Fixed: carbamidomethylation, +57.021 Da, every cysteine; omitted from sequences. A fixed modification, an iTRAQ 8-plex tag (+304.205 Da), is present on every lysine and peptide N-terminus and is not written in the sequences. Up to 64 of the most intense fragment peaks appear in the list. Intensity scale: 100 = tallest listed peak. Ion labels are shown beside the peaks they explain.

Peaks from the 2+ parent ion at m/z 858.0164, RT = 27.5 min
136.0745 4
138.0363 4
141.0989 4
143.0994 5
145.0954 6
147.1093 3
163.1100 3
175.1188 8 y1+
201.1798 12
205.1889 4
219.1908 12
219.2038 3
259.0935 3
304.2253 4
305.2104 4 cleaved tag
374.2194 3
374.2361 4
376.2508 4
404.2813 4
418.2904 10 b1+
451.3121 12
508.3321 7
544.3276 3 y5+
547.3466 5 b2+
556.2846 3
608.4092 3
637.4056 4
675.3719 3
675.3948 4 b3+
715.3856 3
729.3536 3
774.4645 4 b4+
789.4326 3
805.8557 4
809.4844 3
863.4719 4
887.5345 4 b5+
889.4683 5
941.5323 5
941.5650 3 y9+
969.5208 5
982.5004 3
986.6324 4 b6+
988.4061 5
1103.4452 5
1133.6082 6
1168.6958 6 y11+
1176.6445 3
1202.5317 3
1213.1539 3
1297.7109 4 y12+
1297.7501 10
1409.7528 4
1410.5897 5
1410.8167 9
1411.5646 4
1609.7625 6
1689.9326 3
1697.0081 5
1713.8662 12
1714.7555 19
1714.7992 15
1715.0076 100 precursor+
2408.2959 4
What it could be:
1. IEQVIVGQAAVQR - 90%
Calculated monoisotopic mass: 1714.0044 Da
Intensity explained: 37%
Bonds covered: 8 of 12
Stretches of unproven order: G7-Q8, A9-Q12

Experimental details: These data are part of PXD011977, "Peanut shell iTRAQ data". The analysed material came from Arachis hypogaea. Conditions of this sample: run type: fraction series; material: shell; extract: high-pH reversed-phase peptide fraction; itraq channels: mixed treatment conditions. Proteolytic enzyme: trypsin. Instrument for these spectra: TripleTOF 5600.